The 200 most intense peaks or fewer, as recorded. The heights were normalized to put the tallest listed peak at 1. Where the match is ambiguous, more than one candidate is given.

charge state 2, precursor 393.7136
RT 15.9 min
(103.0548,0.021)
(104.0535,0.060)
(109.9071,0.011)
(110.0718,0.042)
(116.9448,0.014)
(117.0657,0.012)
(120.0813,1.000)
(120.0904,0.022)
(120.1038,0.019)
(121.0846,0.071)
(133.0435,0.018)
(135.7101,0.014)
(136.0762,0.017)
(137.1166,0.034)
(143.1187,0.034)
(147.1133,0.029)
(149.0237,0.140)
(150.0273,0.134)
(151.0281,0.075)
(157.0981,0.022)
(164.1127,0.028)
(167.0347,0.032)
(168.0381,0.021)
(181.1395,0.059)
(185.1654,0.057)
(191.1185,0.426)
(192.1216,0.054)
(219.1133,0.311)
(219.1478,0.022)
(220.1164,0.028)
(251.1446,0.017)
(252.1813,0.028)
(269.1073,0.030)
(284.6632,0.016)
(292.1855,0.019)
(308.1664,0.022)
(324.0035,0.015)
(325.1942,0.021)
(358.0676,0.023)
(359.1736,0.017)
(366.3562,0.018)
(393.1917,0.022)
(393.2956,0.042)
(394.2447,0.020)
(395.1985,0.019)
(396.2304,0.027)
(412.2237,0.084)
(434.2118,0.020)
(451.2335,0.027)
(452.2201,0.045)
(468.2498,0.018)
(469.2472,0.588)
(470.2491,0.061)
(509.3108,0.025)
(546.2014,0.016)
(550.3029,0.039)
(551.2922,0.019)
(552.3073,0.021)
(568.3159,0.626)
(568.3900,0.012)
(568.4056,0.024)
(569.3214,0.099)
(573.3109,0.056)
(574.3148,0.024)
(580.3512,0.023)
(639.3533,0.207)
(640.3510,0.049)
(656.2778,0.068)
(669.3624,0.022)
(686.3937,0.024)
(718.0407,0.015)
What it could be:
- FAVGSGSR[Label:13C(6)] - high
Theoretical neutral mass: 785.4127 Da; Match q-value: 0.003; Protein: Actin-related protein 2/3 complex subunit 1B (ARPC1B, O15143); Residues: 111-118; Precursor neutral mass: 785.413 Da
Peak assignments: 120.0813 [F immonium]; 568.3159 [y6]; 469.2472 [y5]; 191.1185 [a2]; 219.1133 [b2]; 639.3533 [y7]; 569.3214 [y6 13C]; 412.2237 [y4]; 121.0846 [F immonium 13C]; 470.2491 [y5 13C]; 181.1395 [y1]; 192.1216 [a2 13C]; 640.3510 [y7 13C]; 452.2201 [y5-NH3]; 550.3029 [y6-H2O]; 164.1127 [y1-NH3]; 220.1164 [b2 13C]; 451.2335 [y5-H2O]; 308.1664 [y3-NH3]; 157.0981 [int VG]; 325.1942 [y3]; 551.2922 [y6-NH3]; 251.1446 [y2-NH3]; 284.6632 [y6++]

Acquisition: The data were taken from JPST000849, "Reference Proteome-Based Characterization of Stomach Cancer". The sample was obtained from Homo sapiens. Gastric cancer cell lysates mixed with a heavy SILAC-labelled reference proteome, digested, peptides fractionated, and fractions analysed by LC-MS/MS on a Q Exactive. Experimental condition: strain: MKN-74; material: cells; health: stomach cancer; fraction: fraction 7. Proteins were subjected to digestion with trypsin. Note that the data were acquired on Q Exactive with HCD fragmentation.